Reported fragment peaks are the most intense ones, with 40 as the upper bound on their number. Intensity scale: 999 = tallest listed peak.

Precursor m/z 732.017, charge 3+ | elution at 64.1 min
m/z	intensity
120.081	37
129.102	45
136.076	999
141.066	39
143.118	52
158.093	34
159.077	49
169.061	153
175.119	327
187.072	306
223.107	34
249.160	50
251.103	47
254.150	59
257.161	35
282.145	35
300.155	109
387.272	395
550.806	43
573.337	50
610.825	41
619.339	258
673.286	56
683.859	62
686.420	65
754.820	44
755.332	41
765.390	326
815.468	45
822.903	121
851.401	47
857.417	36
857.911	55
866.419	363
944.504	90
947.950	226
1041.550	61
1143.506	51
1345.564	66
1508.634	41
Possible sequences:
1) EGLYSDYEHREELADLVR	99%
Modifications: none | Chemical formula: C95H144N26O34 | Theoretical neutral mass: 2193.0338 Da | Intensity explained: 88% | Source protein: Chaperone protein HtpG (htpG, P61188) | Protein positions: 396-413 | Measured neutral mass: 2193.029 Da | Order taken from the database: E1-G2, A14-D15, L16-V17
Explained peaks: 175.119: y1 | 387.272: y3 | 573.337: y5 | 686.420: y6 | 815.468: y7 | 944.504: y8 | 550.806: y9++ | 619.339: y10++ | 683.859: y11++ | 765.390: y12++ | 822.903: y13++ | 866.419: y14++ | 947.950: y15++ | 187.072: b2 | 300.155: b3 | 1508.634: b12 | 754.820: b12++ | 158.093: y1-NH3 | 257.161: y2-NH3 | 610.825: y10-NH3++ | 857.417: y14-H2O++ | 857.911: y14-NH3++ | 169.061: b2-H2O | 282.145: b3-H2O | 159.077: a2 | 223.107: internal YS-CO | 251.103: internal YS | 136.076: immonium Y

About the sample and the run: The sample under study is from Treponema denticola ATCC 35405. Experimental condition: strain: ATCC 35405. enzyme=trypsin. Fragmentation by HCD; spectra measured on Q Exactive.